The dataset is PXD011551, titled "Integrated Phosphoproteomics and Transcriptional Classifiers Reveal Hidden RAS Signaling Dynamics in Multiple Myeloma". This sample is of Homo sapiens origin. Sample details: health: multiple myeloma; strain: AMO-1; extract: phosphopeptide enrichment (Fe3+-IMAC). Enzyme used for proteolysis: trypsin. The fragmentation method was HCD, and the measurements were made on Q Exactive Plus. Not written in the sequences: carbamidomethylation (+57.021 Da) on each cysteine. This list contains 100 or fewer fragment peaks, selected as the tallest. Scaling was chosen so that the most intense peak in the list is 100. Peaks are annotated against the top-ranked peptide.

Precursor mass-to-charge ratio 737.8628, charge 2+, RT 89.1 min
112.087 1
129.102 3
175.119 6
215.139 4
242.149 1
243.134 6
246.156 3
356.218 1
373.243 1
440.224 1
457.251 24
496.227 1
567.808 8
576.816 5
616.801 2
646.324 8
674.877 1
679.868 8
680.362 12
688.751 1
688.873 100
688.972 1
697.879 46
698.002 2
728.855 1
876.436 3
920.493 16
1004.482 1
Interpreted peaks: 175.12: y1+, 246.16: y2+, 457.25: y4+, 496.23: y9++, 616.80: y11++, 243.13: b2+, 356.22: b3+, 440.22: y4-NH3+, 567.81: y11-H3PO4++, 920.49: b9-H3PO4+, 215.14: a2+, 688.87: prec-H3PO4++, 728.86: prec-H2O++, 242.15: int(LQ), 112.09: immonium R-NH3
Candidates:
* LELQGPRGS[Phospho]PNAR (confidence 99%)
Modifications: phosphorylation on S9
Elemental formula: C58H100N21O22P
Theoretical neutral mass: 1473.7089 Da
Mass error: +1.4 ppm
Matched intensity: 66%
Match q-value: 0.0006
Organism: Homo sapiens
Order taken from the database: L1-E2, G5-S9, P10-N11